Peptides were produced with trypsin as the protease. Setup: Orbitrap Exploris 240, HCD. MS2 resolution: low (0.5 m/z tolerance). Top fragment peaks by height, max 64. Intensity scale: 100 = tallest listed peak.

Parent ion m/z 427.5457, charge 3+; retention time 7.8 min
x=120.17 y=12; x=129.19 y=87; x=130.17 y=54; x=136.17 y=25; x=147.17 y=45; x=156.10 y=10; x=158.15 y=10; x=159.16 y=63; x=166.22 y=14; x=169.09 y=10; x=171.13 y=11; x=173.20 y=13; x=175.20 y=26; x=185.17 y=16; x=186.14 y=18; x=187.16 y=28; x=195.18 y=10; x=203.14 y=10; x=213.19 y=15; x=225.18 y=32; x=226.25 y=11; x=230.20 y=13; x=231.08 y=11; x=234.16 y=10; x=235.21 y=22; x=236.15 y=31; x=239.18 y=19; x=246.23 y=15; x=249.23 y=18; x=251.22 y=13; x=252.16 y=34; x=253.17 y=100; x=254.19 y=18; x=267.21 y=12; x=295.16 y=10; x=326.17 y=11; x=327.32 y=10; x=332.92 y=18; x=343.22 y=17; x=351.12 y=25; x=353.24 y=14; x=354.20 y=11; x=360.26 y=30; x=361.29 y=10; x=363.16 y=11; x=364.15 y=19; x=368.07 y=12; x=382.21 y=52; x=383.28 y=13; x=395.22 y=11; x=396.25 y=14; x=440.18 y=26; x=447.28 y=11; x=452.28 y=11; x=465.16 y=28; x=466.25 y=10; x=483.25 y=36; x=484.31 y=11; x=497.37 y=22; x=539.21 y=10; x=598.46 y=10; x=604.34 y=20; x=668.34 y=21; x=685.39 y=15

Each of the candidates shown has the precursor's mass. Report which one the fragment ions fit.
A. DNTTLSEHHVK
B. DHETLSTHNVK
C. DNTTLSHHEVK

Result: B, DHETLSTHNVK. Ion types: b and y; matched: 4 for A, 11 for B and 3 for C.

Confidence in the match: 0.99
Fragment annotation:
- 129.19: y1-H2O
- 147.17: y1
- 225.18: a2
- 246.23: y2
- 253.17: b2
- 343.22: y6^2 or y3-NH3
- 360.26: y3
- 361.29: y3 iso1
- 364.15: b3-H2O
- 382.21: b3
- 383.28: b3 iso1
- 483.25: b4
- 484.31: b4 iso1
- 497.37: y4
- 598.46: y5
- 685.39: y6